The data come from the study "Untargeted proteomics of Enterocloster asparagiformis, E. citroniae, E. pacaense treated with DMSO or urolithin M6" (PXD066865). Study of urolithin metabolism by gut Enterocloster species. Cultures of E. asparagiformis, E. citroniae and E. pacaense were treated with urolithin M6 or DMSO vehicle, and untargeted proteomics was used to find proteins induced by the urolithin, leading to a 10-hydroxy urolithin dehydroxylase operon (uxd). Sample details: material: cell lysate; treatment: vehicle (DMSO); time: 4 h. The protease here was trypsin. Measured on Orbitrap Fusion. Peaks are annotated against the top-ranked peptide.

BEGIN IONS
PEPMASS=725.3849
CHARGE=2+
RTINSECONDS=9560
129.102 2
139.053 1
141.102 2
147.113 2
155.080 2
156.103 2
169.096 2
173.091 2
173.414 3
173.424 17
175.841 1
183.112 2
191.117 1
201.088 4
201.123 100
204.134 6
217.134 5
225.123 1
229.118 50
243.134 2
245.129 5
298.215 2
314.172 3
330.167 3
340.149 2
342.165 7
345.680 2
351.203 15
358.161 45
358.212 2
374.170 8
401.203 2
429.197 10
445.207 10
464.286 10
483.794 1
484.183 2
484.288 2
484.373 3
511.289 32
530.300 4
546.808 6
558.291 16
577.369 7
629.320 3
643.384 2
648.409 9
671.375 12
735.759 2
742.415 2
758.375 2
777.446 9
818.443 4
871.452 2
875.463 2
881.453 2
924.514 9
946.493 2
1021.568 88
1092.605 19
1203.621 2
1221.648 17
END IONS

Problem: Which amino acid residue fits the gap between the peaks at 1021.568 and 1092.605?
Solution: With a residue mass of 71.037, alanine (A) matches the gap of 71.037.

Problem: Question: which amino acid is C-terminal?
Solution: K, lysine.

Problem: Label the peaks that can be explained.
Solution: [(147.11, "y1"), (204.13, "y2"), (351.20, "y3"), (464.29, "y4"), (577.37, "y5"), (648.41, "y6"), (777.45, "y7"), (924.51, "y8"), (1021.57, "y9"), (511.29, "y9^2"), (1092.61, "y10"), (546.81, "y10^2"), (1221.65, "y11"), (229.12, "b2"), (358.16, "b3"), (429.20, "b4"), (129.10, "y1-H2O"), (340.15, "b3-H2O"), (201.12, "a2"), (330.17, "a3"), (401.20, "a4"), (141.10, "internal AP-CO"), (169.10, "internal AP"), (173.09, "internal EA-CO"), (201.09, "internal EA"), (217.13, "internal PF-CO"), (225.12, "internal IE-H2O"), (243.13, "internal IE"), (245.13, "internal PF"), (314.17, "internal IEA"), (374.17, "internal PFE"), (445.21, "internal EAPF"), (558.29, "internal PFEAL"), (671.38, "internal PFEALI")]

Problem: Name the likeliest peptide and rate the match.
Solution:
1. DIEAPFEALIFGK - confident

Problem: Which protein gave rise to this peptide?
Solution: Aldose 1-epimerase (GPL26_17950, A0AA41FGX6, Enterocloster citroniae), residues 237 to 249; it is shared, with other genes numbering 1.

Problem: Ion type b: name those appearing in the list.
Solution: b2, b3 and b4.

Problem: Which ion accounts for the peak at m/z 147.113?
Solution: m/z: 147.113 | Ion: y1 | Description: the last residue (K), charge 1+

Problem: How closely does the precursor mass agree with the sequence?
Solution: The theoretical m/z is 725.3848, which gives an error of +0.1 ppm.